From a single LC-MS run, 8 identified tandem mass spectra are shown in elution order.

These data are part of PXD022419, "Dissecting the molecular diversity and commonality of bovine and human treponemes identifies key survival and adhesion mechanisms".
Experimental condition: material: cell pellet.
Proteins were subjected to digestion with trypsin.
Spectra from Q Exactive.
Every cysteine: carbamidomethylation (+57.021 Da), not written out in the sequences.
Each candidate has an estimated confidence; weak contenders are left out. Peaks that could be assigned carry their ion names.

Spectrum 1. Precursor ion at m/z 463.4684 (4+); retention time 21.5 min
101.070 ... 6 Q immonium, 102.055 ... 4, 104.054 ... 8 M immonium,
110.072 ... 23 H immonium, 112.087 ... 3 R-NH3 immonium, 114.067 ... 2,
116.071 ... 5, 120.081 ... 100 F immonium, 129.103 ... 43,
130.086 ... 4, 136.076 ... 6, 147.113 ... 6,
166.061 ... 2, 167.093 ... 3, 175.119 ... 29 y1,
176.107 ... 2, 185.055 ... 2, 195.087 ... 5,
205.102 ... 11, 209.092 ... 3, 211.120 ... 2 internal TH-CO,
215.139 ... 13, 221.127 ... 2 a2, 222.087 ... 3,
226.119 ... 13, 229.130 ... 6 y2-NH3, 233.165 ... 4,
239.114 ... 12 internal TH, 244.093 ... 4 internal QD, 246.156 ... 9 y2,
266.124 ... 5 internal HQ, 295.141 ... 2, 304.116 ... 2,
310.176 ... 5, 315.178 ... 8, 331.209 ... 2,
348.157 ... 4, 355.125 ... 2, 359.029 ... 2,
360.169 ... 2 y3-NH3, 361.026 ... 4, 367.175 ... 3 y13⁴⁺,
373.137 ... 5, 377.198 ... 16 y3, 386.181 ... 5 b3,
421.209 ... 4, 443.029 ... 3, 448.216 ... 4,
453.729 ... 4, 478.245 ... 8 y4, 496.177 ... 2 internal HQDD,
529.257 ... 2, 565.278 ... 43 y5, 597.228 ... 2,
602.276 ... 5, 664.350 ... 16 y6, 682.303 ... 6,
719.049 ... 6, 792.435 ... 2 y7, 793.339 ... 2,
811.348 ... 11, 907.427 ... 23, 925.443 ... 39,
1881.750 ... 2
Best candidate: FTHQDDNSNKVSTMAR, probability 99%
PTMs: none
Error: +3.7 ppm

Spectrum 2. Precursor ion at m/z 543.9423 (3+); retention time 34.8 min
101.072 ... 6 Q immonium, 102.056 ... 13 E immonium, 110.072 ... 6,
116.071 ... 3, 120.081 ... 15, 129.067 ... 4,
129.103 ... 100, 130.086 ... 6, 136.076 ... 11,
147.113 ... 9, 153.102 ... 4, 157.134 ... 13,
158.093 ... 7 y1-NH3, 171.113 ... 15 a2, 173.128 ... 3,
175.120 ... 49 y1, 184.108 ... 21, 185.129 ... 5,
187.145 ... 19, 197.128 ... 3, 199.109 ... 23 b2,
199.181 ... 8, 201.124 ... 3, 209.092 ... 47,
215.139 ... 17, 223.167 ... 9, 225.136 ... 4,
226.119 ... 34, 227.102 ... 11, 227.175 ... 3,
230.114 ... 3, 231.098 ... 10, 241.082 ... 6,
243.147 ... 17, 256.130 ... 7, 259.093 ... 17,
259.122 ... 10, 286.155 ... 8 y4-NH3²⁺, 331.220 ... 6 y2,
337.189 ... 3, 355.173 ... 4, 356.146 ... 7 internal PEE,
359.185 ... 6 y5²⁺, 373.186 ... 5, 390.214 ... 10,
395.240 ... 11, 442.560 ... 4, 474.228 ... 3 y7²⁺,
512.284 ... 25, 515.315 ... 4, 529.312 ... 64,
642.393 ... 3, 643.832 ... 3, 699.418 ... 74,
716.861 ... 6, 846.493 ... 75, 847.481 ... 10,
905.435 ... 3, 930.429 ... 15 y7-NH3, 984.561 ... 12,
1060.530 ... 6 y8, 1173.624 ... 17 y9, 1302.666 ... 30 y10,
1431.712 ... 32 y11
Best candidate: TPEEIITEEQERR, probability 99%
PTMs: none
Error: +2.8 ppm

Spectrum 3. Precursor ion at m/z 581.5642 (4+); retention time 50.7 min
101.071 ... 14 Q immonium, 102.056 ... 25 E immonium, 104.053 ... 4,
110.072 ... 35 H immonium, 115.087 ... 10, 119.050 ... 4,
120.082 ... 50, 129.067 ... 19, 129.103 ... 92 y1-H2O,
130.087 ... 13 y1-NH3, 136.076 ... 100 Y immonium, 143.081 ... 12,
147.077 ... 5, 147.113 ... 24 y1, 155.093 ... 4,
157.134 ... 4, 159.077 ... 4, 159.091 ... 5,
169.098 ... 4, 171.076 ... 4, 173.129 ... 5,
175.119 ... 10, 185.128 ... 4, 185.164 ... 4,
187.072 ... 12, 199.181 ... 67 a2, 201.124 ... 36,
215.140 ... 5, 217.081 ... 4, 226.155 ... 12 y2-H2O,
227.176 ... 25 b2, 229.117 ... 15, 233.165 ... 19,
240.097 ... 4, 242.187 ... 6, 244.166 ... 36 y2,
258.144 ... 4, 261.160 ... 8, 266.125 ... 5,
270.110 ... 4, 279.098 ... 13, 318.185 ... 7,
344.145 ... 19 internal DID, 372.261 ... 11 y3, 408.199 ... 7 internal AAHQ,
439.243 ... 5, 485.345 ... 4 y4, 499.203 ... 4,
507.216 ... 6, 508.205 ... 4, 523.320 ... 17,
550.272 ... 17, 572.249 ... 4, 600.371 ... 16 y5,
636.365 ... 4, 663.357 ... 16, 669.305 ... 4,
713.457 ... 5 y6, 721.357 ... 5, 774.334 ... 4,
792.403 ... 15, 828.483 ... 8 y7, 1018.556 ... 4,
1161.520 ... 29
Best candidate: LLAAAAHQIEQGEYDIDLKPK, probability 90%
PTMs: none
Error: +2.5 ppm

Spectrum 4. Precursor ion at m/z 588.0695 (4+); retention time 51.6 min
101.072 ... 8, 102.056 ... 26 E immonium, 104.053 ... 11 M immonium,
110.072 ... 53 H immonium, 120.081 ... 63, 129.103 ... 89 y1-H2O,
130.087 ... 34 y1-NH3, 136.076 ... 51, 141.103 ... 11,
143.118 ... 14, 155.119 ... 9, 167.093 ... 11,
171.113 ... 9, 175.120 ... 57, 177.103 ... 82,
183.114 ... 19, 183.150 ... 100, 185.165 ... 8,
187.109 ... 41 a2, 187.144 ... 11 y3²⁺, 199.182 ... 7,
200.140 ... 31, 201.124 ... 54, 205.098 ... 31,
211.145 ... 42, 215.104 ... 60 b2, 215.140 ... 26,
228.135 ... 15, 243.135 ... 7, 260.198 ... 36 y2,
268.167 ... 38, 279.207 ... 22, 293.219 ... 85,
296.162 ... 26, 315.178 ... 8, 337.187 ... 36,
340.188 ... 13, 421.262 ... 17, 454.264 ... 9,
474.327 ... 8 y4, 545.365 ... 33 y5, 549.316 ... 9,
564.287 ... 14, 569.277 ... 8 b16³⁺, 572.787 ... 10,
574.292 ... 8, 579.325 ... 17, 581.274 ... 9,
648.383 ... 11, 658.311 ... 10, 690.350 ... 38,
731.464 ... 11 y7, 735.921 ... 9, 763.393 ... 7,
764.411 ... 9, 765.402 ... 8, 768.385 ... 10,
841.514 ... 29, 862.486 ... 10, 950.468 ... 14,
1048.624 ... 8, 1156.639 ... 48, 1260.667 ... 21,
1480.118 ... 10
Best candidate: VDLPIEVHTHATTGM[Oxidation]SVATLIK, probability 90%
PTMs: oxidation on M15
Error: +3.4 ppm

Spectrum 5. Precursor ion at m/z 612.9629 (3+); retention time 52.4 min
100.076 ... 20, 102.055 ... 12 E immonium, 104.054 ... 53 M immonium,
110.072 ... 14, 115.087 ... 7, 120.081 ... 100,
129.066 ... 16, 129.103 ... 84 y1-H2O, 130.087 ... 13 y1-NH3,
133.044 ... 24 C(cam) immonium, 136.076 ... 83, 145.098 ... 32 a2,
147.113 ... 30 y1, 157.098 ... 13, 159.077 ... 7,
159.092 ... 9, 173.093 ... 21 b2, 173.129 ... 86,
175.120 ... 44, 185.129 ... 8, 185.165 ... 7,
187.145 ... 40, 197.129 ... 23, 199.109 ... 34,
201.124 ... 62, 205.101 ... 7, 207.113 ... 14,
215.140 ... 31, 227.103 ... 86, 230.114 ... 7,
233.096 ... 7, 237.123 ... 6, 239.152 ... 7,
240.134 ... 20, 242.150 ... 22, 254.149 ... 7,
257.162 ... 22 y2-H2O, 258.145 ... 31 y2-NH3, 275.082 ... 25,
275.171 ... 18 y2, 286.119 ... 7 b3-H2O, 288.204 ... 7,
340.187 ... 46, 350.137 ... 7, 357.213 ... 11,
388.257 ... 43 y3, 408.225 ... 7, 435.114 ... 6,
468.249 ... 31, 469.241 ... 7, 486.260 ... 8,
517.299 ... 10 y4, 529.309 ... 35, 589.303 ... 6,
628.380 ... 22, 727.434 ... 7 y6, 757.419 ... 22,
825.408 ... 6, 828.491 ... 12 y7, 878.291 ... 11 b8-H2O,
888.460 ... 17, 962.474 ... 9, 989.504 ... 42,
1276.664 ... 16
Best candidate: ATMCNCGTLTIPELQK, probability 90%
PTMs: only the fixed ones
Error: +4.8 ppm

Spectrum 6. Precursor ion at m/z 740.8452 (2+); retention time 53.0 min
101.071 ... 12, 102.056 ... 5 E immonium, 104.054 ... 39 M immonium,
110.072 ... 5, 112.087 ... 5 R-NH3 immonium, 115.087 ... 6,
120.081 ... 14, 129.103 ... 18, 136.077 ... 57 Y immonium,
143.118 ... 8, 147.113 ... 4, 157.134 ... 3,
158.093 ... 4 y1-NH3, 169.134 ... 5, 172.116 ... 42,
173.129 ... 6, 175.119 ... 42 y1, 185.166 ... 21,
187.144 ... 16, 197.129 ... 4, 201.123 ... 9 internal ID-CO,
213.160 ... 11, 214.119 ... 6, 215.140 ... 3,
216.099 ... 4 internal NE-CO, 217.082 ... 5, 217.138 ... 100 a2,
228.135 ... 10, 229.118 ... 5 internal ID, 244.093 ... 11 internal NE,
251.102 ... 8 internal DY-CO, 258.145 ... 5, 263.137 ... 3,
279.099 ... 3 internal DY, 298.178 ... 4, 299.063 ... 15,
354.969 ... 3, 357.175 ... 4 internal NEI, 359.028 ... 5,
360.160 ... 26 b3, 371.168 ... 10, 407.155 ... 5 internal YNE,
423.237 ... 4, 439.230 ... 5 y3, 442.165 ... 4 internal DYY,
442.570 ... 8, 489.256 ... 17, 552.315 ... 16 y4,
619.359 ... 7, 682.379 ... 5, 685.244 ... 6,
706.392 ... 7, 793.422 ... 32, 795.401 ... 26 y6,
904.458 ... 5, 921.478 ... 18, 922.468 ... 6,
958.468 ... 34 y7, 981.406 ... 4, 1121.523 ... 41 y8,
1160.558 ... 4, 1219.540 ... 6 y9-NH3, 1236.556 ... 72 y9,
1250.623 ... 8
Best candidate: MIDYYNEIYTR, probability 99%
PTMs: none
Error: +3.7 ppm

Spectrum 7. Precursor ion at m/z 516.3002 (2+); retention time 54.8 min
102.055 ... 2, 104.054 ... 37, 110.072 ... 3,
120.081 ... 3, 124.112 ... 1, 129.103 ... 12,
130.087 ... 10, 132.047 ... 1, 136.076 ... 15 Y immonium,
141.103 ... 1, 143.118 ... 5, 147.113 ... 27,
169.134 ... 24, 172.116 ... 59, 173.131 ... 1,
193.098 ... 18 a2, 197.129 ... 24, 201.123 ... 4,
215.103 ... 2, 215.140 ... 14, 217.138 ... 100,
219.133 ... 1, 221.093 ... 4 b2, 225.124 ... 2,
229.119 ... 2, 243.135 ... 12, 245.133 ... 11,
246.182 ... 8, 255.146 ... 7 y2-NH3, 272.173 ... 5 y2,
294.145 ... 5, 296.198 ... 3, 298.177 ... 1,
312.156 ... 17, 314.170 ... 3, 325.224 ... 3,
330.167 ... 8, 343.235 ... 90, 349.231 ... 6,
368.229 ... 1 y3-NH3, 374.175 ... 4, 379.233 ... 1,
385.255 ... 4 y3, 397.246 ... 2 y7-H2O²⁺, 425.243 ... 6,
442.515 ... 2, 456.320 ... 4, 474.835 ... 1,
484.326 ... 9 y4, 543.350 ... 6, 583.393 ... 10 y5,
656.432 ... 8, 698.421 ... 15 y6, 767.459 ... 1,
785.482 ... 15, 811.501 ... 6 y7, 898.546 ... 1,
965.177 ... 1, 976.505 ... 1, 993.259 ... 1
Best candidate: GYIDVVLPR, probability 90%
PTMs: none
Error: +4.6 ppm
Probably co-isolated: MIEISIPVK (2+, m/z 515.31): y1 147.113, b2 245.133, y2 246.182, y3 343.235, b3 374.175, y4 456.320, y5 543.350, y6 656.432, y7 785.482

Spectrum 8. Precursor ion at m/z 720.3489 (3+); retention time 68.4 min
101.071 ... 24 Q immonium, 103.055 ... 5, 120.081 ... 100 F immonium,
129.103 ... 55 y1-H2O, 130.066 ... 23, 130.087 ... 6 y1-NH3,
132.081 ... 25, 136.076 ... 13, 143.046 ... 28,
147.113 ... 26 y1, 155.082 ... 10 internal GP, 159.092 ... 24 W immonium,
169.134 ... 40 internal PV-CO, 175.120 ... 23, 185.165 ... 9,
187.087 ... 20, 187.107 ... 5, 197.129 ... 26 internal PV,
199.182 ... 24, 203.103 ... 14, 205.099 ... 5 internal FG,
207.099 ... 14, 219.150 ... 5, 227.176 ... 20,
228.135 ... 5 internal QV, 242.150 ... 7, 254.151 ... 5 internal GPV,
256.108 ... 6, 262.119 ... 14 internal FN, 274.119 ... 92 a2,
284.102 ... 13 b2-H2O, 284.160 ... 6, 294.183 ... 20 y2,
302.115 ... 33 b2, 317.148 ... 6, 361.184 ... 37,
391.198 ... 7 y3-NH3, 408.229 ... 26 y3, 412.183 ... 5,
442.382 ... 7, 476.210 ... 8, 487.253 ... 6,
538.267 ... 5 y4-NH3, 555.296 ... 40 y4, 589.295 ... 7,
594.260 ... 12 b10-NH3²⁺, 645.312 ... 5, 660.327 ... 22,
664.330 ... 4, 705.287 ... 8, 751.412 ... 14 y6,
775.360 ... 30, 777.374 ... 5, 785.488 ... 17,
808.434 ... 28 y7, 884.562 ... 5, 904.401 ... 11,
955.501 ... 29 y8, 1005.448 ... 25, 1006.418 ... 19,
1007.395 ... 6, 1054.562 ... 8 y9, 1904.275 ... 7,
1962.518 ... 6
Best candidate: DWGEDKM[Oxidation]QVVFGPVFNFK, probability 99%
PTMs: oxidation on M7
Error: +2.5 ppm
Probably co-isolated: ILLQGTPVAQMTEDAIDGER (3+, m/z 719.70): y1 175.120, b2 227.176, y3 361.184, y4 476.210, y5 589.295, y7 775.360, y8 904.401, y9 1005.448